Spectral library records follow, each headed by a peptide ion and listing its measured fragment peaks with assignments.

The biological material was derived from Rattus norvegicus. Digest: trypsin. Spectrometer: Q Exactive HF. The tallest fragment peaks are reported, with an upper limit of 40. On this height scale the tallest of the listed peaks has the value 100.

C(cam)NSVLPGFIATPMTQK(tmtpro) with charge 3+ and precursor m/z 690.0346
    Masse 120.08, Int. 43 [immonium F]
    Masse 136.08, Int. 9
    Masse 153.10, Int. 14
    Masse 155.08, Int. 11 [int(PG)]
    Masse 159.09, Int. 8
    Masse 201.11, Int. 21 [int(PM-CO)]
    Masse 229.10, Int. 14 [int(PM)]
    Masse 274.16, Int. 9
    Masse 275.08, Int. 17 [b2]
    Masse 302.15, Int. 24 [int(PGF)]
    Masse 305.21, Int. 9 [cleaved tag]
    Masse 344.10, Int. 17 [b3-H2O]
    Masse 362.11, Int. 16 [b3]
    Masse 387.24, Int. 14
    Masse 415.23, Int. 14 [int(LPGF)]
    Masse 418.30, Int. 9
    Masse 443.17, Int. 16 [b4-H2O]
    Masse 451.32, Int. 56 [y1]
    Masse 461.18, Int. 12 [b4]
    Masse 486.27, Int. 11 [int(PGFIA)]
    Masse 562.35, Int. 14 [y2-NH3]
    Masse 569.31, Int. 9
    Masse 574.26, Int. 15 [b5]
    Masse 579.38, Int. 29 [y2]
    Masse 680.43, Int. 63 [y3]
    Masse 718.41, Int. 9
    Masse 728.34, Int. 21 [b7]
    Masse 811.47, Int. 22 [y4]
    Masse 847.41, Int. 9 [a8]
    Masse 849.45, Int. 21
    Masse 858.38, Int. 10 [b8-NH3]
    Masse 875.41, Int. 57 [b8]
    Masse 890.51, Int. 21 [y5-H2O]
    Masse 908.52, Int. 100 [y5]
    Masse 1009.57, Int. 12 [y6]
    Masse 1012.47, Int. 8
    Masse 1062.59, Int. 10 [y7-H2O]
    Masse 1476.82, Int. 8 [y11-H2O]
    Masse 1911.93, Int. 25
    Masse 2068.05, Int. 27
ID confidence: 99%

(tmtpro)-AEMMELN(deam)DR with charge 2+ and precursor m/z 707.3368
    Masse 110.07, Int. 4
    Masse 120.08, Int. 5
    Masse 158.09, Int. 4 [y1-NH3]
    Masse 175.12, Int. 37 [y1]
    Masse 221.13, Int. 25
    Masse 230.17, Int. 5
    Masse 249.12, Int. 12
    Masse 273.12, Int. 6 [y2-NH3]
    Masse 290.15, Int. 100 [y2]
    Masse 305.21, Int. 5 [cleaved tag]
    Masse 323.23, Int. 3
    Masse 359.17, Int. 3
    Masse 376.25, Int. 6 [b1]
    Masse 387.16, Int. 3 [y3-H2O]
    Masse 388.15, Int. 5 [y3-NH3]
    Masse 405.17, Int. 15 [y3]
    Masse 451.32, Int. 4
    Masse 505.29, Int. 9 [b2]
    Masse 518.26, Int. 7 [y4]
    Masse 636.34, Int. 12 [b3]
    Masse 767.38, Int. 10 [b4]
    Masse 868.42, Int. 3 [a5]
    Masse 896.42, Int. 18 [b5]
    Masse 909.38, Int. 5 [y7]
    Masse 1009.50, Int. 5 [b6]
    Masse 1124.53, Int. 18 [b7]
    Masse 1235.51, Int. 5
    Masse 1240.52, Int. 6
    Masse 1252.53, Int. 27
    Masse 1257.55, Int. 58
    Masse 1282.53, Int. 3
    Masse 1329.70, Int. 4
    Masse 1331.64, Int. 4
    Masse 1349.78, Int. 3
    Masse 1400.73, Int. 3
    Masse 1402.68, Int. 5
    Masse 1413.66, Int. 36 [parent]
    Masse 1487.76, Int. 8
    Masse 1558.80, Int. 10
    Masse 1772.89, Int. 8
ID confidence: 99%

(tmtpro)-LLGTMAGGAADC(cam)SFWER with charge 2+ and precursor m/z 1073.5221
    Masse 175.12, Int. 10 [y1]
    Masse 230.17, Int. 5
    Masse 305.21, Int. 9 [cleaved tag]
    Masse 390.30, Int. 12 [a1]
    Masse 418.30, Int. 30 [b1]
    Masse 473.21, Int. 2 [y3-NH3]
    Masse 531.38, Int. 14 [b2]
    Masse 588.40, Int. 6 [b3]
    Masse 661.46, Int. 3 [a4]
    Masse 689.45, Int. 9 [b4]
    Masse 724.34, Int. 3 [y5]
    Masse 820.49, Int. 8 [b5]
    Masse 884.37, Int. 46 [y6]
    Masse 891.53, Int. 8 [b6]
    Masse 948.55, Int. 4 [b7]
    Masse 999.40, Int. 4 [y7]
    Masse 1005.57, Int. 5 [b8]
    Masse 1070.44, Int. 4 [y8]
    Masse 1076.61, Int. 5 [b9]
    Masse 1141.47, Int. 3 [y9]
    Masse 1147.65, Int. 3 [b10]
    Masse 1198.50, Int. 5 [y10]
    Masse 1255.52, Int. 15 [y11]
    Masse 1262.67, Int. 7 [b11]
    Masse 1326.55, Int. 14 [y12]
    Masse 1457.59, Int. 10 [y13]
    Masse 1558.64, Int. 6 [y14]
    Masse 1615.66, Int. 24 [y15]
    Masse 1728.75, Int. 22 [y16]
    Masse 1841.83, Int. 4
    Masse 1914.87, Int. 3
    Masse 1917.88, Int. 3
    Masse 1968.88, Int. 4
    Masse 1971.90, Int. 8
    Masse 1985.90, Int. 41
    Masse 1989.92, Int. 11
    Masse 1990.92, Int. 35
    Masse 2015.90, Int. 3
    Masse 2128.03, Int. 7
    Masse 2146.04, Int. 100 [parent]
ID confidence: 99%